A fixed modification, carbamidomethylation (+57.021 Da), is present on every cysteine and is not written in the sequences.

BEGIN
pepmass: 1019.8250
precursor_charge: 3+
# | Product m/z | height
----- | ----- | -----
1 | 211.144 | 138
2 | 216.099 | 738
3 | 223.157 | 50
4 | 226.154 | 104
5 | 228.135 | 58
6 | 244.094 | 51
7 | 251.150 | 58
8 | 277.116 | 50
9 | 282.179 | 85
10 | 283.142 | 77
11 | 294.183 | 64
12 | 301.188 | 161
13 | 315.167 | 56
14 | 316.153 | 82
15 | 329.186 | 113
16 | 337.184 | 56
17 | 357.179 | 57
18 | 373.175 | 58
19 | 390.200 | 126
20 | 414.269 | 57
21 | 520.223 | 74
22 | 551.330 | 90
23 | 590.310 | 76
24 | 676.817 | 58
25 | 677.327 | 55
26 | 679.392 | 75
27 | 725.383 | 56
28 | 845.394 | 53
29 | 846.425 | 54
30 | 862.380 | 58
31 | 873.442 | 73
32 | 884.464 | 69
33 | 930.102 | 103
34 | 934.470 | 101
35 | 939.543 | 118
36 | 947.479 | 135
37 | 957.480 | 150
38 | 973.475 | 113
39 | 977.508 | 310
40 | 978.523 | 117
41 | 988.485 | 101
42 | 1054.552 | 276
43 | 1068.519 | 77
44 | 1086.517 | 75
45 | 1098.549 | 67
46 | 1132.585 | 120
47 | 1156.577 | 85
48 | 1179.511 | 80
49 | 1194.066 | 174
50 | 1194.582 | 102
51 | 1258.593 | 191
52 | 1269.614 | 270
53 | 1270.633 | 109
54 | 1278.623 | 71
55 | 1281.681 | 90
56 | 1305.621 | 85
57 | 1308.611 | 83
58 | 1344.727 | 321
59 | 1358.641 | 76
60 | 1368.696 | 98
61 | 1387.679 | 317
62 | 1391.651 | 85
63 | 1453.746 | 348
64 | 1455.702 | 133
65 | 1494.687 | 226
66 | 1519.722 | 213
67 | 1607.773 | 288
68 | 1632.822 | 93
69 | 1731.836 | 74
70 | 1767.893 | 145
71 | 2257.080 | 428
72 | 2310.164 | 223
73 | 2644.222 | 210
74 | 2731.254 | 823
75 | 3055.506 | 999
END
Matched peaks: 301.188 (y3 +GPK); 414.269 (y4 +L); 551.330 (y5 +H); 679.392 (y6 +Q); 939.543 (y8 +FL); 1054.552 (y9 +D); 1281.681 (y11 +NL); 1453.746 (y13 +GD); 1767.893 (y16 +SNL); 884.464 (y16++); 977.508 (y18++ +SV); 2310.164 (y21 +DQL); 2644.222 (b24); 226.154 (y2-H2O)
Proposed peptide: GSDCQSLDQLSVSNLGDNLDFLQHLGPK
Confidence: 90%
Next best: none
Chemical formula: C129H205N37O47S
Precursor mass error: +0.7 ppm
Share of listed intensity explained: 20%
Backbone bonds with an ion: 11 of 27
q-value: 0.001
Protein match: Cadherin-like protein 26 (cdh26.1, A0AC58IND8)
Organism: Danio rerio
Observed mass: 3056.453 Da
Stretches of unproven order: G1-L7, D8-L10, S11-V12, S13-L15, G16-D17, N18-L19, F21-L22, G26-K28

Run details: The sample comes from Danio rerio. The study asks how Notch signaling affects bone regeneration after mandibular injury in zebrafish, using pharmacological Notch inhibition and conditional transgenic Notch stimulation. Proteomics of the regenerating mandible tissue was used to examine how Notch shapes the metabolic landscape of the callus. Conditions of this sample: material: regenerating mandible tissue. The digest was prepared with trypsin. Instrument for these spectra: Q Exactive HF. Charge deconvolution was applied to those fragments whose charge was readable.